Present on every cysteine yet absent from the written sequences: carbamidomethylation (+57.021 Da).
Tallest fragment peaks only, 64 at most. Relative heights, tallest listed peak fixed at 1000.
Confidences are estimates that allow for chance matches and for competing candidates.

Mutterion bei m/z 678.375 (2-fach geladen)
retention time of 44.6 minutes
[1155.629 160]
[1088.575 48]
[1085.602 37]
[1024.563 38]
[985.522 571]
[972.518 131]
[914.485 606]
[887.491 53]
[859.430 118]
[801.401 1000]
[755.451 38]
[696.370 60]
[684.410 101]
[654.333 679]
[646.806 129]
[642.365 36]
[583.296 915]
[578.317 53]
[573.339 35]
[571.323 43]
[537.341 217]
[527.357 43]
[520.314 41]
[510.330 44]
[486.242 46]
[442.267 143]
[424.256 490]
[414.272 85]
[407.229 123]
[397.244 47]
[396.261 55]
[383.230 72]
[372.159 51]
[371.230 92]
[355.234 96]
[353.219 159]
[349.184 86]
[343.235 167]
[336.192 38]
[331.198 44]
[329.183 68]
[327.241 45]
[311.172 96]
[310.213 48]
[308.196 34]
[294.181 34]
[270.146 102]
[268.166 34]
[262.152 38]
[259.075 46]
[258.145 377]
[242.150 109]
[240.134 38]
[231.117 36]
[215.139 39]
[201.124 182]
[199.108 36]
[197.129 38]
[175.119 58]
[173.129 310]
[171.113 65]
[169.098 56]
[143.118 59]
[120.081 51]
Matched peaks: 175.119 y1 +R, 262.152 y2 +S, 349.184 y3 +S, 486.242 y4 +H, 583.296 y5 +P, 654.333 y6 +A, 801.401 y7 +F, 914.485 y8 +L, 985.522 y9 +A, 1155.629 y11 +GL, 578.317 y11^2, 201.124 b2 +SI, 258.145 b3 +G, 371.230 b4 +L, 442.267 b5 +A, 240.134 b3-18, 353.219 b4-18, 424.256 b5-18, 537.341 b6-18, 684.410 b7-18, 755.451 b8-18, 173.129 a2, 343.235 a4, 414.272 a5, 143.118 int. IG-28, 169.098 int. AP, 171.113 int. IG, 242.150 int. GLA, 355.234 int. IGLA, 120.081 imm. F
Match: SIGLALFAPHSSR (high, 99%)
Modified residues: none
Formula: C61H98N18O17
Calculated mass: 1354.7357 Da
Intensity explained: 78%
Bonds covered: 11 of 12
Protein's organism: Homo sapiens

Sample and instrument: The origin of the sample is Homo sapiens. The spectra were recorded with HCD fragmentation.